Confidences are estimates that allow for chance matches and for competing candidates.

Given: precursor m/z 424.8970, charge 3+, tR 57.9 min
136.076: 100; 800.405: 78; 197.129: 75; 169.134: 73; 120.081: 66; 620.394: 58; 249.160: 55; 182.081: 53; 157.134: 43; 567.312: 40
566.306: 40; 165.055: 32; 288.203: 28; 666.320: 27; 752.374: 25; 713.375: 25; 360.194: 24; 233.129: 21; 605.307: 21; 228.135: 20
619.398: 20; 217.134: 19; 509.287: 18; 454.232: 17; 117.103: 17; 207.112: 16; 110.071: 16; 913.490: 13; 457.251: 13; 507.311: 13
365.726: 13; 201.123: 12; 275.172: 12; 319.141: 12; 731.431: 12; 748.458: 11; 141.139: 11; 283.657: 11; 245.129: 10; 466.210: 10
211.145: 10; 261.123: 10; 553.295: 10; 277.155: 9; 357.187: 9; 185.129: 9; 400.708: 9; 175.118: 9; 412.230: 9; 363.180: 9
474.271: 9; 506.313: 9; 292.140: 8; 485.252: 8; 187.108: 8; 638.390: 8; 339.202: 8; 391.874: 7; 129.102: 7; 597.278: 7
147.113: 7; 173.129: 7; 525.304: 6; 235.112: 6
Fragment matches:
y1+	147.113
y3+	275.172
y4+	412.230
y5+	509.287
y6+	566.306
y6++	283.657
y7+	713.375
y7++	357.187
y8+	800.405
y8++	400.708
y9+	913.490
y9++	457.251
b2+	197.129
b3+	360.194
y1-H2O+	129.102
y2-NH3+	187.108
a2+	169.134
int. IS-CO	173.129
int. IS	201.123
int. YI-CO	249.160
int. YI	277.155
int. GPH	292.140
int. GPHA	363.180
imm H	110.071
imm F	120.081
imm Y	136.076
Possible sequences:
#1 [+26.0157]-VAYISFGPHAGK (more likely than not)
Precursor neutral mass: 1271.669 Da

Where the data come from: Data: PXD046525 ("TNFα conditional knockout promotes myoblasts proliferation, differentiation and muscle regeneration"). The biological source of the sample is Mus musculus. Conditions of this sample: material: primary myoblasts; genotype: floxed control (Tnf flox); time: 2 days differentiation; extract: nuclear protein fraction. The sample was digested using trypsin. The spectra come from Orbitrap Exploris 480, and fragmentation was by HCD.